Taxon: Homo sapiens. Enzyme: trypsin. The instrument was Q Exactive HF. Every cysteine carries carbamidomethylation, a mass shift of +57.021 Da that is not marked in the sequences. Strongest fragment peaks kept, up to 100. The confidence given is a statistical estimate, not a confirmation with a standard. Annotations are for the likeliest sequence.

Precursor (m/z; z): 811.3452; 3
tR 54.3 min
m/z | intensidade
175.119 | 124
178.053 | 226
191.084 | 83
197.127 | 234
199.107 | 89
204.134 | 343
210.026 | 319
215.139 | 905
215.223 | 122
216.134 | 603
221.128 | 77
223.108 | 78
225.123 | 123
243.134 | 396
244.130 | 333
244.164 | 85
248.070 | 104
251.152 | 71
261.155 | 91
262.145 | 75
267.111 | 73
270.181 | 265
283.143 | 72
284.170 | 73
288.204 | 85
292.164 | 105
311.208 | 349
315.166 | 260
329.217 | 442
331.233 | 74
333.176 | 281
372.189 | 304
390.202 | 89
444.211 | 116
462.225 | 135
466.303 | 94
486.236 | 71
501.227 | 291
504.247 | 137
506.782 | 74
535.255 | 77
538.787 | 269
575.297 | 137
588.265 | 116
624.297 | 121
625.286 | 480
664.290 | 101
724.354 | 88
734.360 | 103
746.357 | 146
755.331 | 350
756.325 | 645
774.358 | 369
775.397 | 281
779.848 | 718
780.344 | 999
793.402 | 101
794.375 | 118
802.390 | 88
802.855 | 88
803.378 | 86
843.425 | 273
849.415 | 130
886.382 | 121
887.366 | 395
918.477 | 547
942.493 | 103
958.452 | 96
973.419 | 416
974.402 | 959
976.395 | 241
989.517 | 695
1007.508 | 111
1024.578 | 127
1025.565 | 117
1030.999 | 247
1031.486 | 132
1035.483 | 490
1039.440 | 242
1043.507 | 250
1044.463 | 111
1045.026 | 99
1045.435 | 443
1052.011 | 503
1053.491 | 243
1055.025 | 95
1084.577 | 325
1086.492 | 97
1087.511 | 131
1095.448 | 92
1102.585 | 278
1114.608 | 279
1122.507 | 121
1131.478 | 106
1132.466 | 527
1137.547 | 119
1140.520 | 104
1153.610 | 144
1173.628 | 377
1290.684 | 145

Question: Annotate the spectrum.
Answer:
mz,ion
204.134,y2
333.176,y3
462.225,y4
625.286,y5
756.325,y6
887.366,y7
974.402,y8
1045.435,y9
1132.466,y10
1095.448,y19++
243.134,b2
390.202,b3
1053.491,b9
1140.520,b10
315.166,y3-H2O
444.211,y4-H2O
225.123,b2-H2O
372.189,b3-H2O
535.255,b4-H2O
849.415,b7-H2O
1035.483,b9-H2O
1122.507,b10-H2O
215.139,a2

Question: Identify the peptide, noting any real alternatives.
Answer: ELFYKADGESCSASMMYQ[+0.9840]EGK (99%)

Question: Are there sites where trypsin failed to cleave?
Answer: Yes, 1: after K5.

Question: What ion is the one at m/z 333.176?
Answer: m/z 333.176 is assigned as y3, that is, the last 3 residues (EGK), charge 1+.

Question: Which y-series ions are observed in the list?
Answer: y2, y3, y4, y5, y6, y7, y8, y9, y10 and y19.